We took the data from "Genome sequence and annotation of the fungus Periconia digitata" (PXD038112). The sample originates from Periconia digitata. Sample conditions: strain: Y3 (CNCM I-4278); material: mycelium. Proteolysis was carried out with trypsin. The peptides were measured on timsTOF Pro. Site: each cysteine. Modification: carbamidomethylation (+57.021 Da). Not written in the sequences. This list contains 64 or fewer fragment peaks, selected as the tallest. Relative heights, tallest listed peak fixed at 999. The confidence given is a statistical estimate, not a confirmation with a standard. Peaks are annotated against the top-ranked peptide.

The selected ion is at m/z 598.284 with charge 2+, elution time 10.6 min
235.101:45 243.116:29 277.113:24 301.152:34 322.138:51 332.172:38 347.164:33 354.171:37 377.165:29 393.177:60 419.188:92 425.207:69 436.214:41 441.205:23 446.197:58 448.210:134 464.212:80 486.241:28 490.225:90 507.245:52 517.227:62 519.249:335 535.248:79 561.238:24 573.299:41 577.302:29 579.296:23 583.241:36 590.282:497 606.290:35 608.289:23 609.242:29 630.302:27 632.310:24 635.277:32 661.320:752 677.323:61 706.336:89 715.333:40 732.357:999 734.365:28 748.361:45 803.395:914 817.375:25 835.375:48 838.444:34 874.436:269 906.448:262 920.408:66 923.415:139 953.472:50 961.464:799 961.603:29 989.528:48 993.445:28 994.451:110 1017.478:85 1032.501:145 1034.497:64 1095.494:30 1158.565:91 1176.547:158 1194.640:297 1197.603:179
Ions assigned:
448.210  y4
519.249  y5 +A
590.282  y6 +A
661.320  y7 +A
732.357  y8 +A
803.395  y9 +A
874.436  y10 +A
961.464  y11 +S
1032.501  y12 +A
322.138  b3 +YAS
393.177  b4 +A
464.212  b5 +A
535.248  b6 +A
606.290  b7 +A
677.323  b8 +A
748.361  b9 +A
715.333  y8-17
446.197  b5-18
436.214  a5
Top candidate: YASAAAAAAASDR
Confidence in the match: near certain, 99%
Calculated mass: 1194.5629 Da; Explained intensity: 66%; Cleavages seen: 9 of 12; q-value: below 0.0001; Neutral mass: 1194.553 Da; Order not fixed by the main ion series: A10-R13